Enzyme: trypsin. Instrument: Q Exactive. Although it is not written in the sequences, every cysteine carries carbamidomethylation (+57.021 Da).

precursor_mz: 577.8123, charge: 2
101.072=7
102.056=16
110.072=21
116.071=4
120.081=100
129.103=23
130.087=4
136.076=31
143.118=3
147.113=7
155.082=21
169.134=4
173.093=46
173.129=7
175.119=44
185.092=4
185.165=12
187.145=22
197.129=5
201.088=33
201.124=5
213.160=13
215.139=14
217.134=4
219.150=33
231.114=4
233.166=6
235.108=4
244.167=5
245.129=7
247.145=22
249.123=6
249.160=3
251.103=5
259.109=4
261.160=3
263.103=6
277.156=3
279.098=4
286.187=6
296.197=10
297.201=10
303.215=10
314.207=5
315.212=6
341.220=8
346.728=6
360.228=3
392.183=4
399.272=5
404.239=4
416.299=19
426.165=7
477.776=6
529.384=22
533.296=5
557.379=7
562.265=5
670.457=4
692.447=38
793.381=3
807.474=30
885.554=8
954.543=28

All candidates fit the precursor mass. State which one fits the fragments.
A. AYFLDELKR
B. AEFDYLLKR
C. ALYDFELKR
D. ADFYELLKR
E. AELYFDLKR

B, sequence AEFDYLLKR. The matched b and y ions number 4 for A, 11 for B, 3 for C, 4 for D and 6 for E.

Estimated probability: 0.99
Annotation: [(102.056, "imm(E)"), (120.081, "imm(F)"), (136.076, "imm(Y)"), (173.093, "a2"), (175.119, "y1"), (201.088, "b2"), (235.108, "int FD-CO"), (249.160, "int YL-CO"), (251.103, "int DY-CO"), (263.103, "int FD"), (277.156, "int YL"), (279.098, "int DY"), (286.187, "y2-NH3"), (303.215, "y2"), (346.728, "y5^2"), (392.183, "int DYL"), (399.272, "y3-NH3"), (404.239, "y6^2"), (416.299, "y3"), (426.165, "int FDY"), (477.776, "y7^2"), (529.384, "y4"), (533.296, "y8-H2O^2"), (692.447, "y5"), (807.474, "y6"), (954.543, "y7")]